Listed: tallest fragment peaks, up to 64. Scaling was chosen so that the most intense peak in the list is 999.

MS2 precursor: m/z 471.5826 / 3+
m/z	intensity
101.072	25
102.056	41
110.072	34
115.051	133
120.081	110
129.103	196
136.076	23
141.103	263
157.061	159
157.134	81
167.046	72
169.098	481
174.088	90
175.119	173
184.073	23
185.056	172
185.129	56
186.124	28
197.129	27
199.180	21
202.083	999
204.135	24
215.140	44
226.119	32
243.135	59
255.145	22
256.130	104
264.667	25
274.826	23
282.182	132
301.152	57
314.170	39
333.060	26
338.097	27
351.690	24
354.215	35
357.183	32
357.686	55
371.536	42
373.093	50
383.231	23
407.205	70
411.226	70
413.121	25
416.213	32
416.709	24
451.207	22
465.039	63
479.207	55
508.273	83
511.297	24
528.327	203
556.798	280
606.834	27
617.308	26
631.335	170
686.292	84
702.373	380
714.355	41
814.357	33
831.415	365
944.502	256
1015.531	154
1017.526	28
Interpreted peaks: {"immonium Q": 101.072, "immonium E": 102.056, "int(PA-CO)": 141.103, "int(AL-CO)": 157.134, "int(PA)": 169.098, "a2": 174.088, "y1": 175.119, "b2-H2O": 184.073, "b2-NH3": 185.056, "int(AL)": 185.129, "int(VP)": 197.129, "b2": 202.083, "int(LE-CO)": 215.140, "int(PQ)": 226.119, "int(LE)": 243.135, "y4^2+": 264.667, "int(PAL)": 282.182, "b3": 301.152, "int(ALE)": 314.170, "y6^2+": 351.690, "int(PQK)": 354.215, "y10^3+": 371.536, "y7-H2O^2+": 407.205, "int(PALE)": 411.226, "y7^2+": 416.213, "y9^2+": 508.273, "y4-NH3": 511.297, "y4": 528.327, "y10^2+": 556.798, "y5": 631.335, "y6": 702.373, "y7": 831.415, "y8": 944.502, "y9": 1015.531}
Call: SNVPALEACPQKR - confident, 99%
Formula: C59H101N19O19S | Theoretical neutral mass: 1411.7242 Da | Mass error: +1.3 ppm | Matched intensity: 76% | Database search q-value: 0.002 | Taxon: Escherichia coli | Observed mass: 1411.726 Da | Order not fixed by the main ion series: S1-N2, P10-K12

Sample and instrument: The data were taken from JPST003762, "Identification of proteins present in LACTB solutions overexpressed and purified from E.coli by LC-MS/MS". The sample is from Escherichia coli. Sample details: material: purified recombinant LACTB protein solution; genotype: wild-type LACTB. Peptides were produced with trypsin as the protease. The instrument was Q Exactive, and the fragmentation method was HCD.